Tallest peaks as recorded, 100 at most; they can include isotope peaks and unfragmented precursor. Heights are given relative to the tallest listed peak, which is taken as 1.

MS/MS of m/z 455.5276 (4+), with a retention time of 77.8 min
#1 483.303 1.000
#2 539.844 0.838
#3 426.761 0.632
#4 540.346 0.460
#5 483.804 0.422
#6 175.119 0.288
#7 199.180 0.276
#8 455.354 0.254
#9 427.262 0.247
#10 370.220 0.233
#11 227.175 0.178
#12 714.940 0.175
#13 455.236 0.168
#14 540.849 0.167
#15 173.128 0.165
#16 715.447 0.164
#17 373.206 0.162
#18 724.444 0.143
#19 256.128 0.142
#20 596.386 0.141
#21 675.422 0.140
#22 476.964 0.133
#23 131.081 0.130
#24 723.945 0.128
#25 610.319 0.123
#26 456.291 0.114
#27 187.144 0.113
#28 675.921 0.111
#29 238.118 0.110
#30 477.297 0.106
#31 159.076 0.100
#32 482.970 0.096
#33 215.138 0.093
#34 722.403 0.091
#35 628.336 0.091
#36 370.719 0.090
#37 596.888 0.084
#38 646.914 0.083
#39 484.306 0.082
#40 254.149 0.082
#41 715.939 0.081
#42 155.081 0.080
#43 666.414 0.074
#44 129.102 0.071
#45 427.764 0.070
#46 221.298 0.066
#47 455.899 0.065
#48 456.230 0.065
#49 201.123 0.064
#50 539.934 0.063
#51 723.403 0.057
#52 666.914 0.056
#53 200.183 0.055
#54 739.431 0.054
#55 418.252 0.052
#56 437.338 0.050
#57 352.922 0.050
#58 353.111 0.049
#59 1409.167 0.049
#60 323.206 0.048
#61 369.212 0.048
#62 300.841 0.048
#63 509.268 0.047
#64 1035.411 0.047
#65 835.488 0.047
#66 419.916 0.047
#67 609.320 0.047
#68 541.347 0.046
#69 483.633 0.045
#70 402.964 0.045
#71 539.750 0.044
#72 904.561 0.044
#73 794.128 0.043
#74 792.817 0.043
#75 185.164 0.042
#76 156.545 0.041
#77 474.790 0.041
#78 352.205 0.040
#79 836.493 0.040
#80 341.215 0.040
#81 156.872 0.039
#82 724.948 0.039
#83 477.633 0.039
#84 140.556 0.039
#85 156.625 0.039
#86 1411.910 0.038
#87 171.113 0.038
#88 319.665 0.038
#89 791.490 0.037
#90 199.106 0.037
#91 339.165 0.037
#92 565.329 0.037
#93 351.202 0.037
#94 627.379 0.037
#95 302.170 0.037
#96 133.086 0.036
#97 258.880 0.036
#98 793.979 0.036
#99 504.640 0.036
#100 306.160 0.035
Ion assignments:
y1	175.119
y6	739.431
y6++	370.220
y7++	426.761
y8++	483.303
y9++	539.844
y10++	596.386
y11++	646.914
y12++	675.422
y13++	723.945
y13+++	482.970
b2	159.076
b4	373.206
b7	628.336
y5-NH3	609.320
y6-NH3	722.403
y7-NH3	835.488
y7-NH3++	418.252
y8-NH3++	474.790
y12-H2O++	666.414
y13-H2O++	714.940
b3-H2O	254.149
b6-H2O	509.268
b7-H2O	610.319
a2	131.081
int. PG	155.081
int. TP-CO	171.113
int. SI-CO	173.128
int. IT-CO	187.144
int. TP	199.106
int. IL-CO	199.180
int. SI	201.123
int. IT	215.138
int. IL	227.175
int. TPG-H2O	238.118
int. TPG	256.128
int. SIT	302.170
int. ITPG	369.212
int. IL-CO 13C	200.183
y6++ 13C	370.719
y7++ 13C	427.262
y7++ 13C2	427.764
y8++ 13C	483.804
y8++ 13C2	484.306
y9++ 13C	540.346
y9++ 13C2	540.849
y9++ 13C3	541.347
y10++ 13C	596.888
y12-H2O++ 13C	666.914
y12++ 13C	675.921
y13-H2O++ 13C	715.447
y6-NH3 13C	723.403
y13++ 13C	724.444
y13++ 13C2	724.948
y7-NH3 13C	836.493
Ranking:
- ASITPGTILIILTGRHR (0.99)
Chemical formula: C81H143N25O22
Precursor error: -1.5 ppm
Explained intensity: 77%
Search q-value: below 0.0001
Source protein: Large ribosomal subunit protein eL6 (RPL6, Q02878)
Organism: Homo sapiens
Order taken from the database: A1-S2, I3-T4, L12-H16

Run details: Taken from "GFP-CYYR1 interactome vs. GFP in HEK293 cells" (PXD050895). The sample was sourced from Homo sapiens. Digestion enzyme: trypsin. Data were collected with HCD fragmentation on Q Exactive HF-X.